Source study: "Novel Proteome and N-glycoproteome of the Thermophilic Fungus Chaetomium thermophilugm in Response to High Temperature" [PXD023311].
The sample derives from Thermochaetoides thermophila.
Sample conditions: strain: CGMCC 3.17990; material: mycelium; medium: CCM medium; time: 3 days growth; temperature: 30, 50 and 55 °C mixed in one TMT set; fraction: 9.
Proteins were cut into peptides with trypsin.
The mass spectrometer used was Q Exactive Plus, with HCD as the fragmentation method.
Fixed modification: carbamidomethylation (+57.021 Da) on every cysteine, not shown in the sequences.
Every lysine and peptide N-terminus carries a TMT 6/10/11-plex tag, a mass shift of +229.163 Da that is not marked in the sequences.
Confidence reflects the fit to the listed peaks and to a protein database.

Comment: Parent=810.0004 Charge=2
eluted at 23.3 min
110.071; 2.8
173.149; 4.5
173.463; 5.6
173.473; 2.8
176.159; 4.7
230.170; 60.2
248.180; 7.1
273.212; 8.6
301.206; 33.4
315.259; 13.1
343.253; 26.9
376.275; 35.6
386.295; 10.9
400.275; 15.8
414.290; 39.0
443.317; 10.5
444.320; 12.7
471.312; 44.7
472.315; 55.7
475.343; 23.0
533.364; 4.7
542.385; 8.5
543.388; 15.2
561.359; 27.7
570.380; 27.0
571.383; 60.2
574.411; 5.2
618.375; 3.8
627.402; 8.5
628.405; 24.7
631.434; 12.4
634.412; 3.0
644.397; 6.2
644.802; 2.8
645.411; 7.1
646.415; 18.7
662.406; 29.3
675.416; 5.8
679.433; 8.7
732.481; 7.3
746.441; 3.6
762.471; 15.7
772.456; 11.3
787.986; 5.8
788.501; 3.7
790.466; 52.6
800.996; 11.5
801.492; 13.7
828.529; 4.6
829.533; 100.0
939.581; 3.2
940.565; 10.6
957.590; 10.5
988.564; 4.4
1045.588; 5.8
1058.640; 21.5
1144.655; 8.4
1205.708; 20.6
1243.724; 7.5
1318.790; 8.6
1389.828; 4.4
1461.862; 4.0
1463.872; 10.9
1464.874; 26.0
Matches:
#1 AIFTQPTGVVK 99%
Mods: only the fixed ones
Calculated mass: 1617.9860 Da
Precursor error: +0.2 ppm
Explained intensity: 57%
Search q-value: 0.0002
Taxon: Chaetomium thermophilum
Residues whose order the peaks leave open: none
Fragment assignments:
ion	m/z
y1	376.275
y2	475.343
y3	574.411
y4	631.434
y5	732.481
y6	829.533
y7	957.590
y8	1058.640
y9	1205.708
y10	1318.790
b1	301.206
b2	414.290
b3	561.359
b4	662.406
b5	790.466
b7	988.564
b8	1045.588
b9	1144.655
b10	1243.724
y7-H2O	939.581
y7-NH3	940.565
b4-H2O	644.397
b5-H2O	772.456
a1	273.212
a2	386.295
a3	533.364
a4	634.412
a5	762.471
prec-H2O(2+)	800.996
prec-NH3(2+)	801.492
cleaved tag	230.170